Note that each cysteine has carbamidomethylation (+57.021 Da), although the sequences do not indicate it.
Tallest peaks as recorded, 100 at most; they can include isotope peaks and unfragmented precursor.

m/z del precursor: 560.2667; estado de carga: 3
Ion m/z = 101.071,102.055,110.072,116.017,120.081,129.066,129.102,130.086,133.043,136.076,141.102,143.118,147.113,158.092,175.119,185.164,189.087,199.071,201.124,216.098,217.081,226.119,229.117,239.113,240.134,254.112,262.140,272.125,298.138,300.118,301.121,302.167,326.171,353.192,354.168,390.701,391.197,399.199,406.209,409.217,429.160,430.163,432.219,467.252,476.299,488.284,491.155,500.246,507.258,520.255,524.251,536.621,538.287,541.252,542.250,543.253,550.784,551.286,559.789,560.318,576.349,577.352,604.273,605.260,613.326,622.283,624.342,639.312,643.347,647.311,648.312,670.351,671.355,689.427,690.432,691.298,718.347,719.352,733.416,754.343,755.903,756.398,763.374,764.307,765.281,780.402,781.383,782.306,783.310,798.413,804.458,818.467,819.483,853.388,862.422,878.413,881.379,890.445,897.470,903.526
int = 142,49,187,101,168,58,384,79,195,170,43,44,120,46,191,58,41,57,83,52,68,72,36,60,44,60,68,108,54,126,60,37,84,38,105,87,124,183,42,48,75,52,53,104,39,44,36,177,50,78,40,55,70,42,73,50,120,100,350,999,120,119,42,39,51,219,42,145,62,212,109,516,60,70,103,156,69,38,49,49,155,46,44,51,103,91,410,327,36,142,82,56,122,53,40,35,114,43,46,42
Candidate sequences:
1. KYNTDCVQGLTHS(+27.99)K: 85%
Modified residues: formylation on S13; Elemental formula: C70H111N21O25S; Monoisotopic mass: 1677.7781 Da; Precursor error: +0.1 ppm; Share of listed intensity explained: 42%; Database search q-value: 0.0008; Order not shown by the fragments: K1-N3
Fragment matches:
- 670.351: y6
- 781.383: y7-NH3
- 129.102: y1-H2O
- 782.306: b6
- 622.283: b5
- 133.043: imm(C(cam))
- 110.072: imm(H)
- 399.199: y3
- 500.246: y4
- 136.076: imm(Y)
- 101.071: imm(Q)
- 798.413: y7
- 391.197: y7-NH3^2
- 147.113: y1
- 881.379: b7
- 765.281: b6-NH3
- 780.402: y7-H2O
- 390.701: y7-H2O^2
- 130.086: y1-NH3
- 520.255: y9-H2O^2
- 262.140: y2
- 671.355: y6 M+1
- 853.388: a7
- 613.326: y5
- 764.307: b6-H2O
- 507.258: b4
- 409.217: internal GLTH
- 897.470: y8
- 604.273: b5-H2O
- 406.209: b3
- 605.260: b5-NH3
- 783.310: b6 M+1
- 491.155: internal NTDC

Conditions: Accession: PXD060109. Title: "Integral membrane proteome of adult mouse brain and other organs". This sample is of Mus musculus origin. Experimental condition: genotype: wild type; material: forebrain; extract: integral membrane fraction (carbonate-extracted); time: adult. Digestion enzyme: trypsin.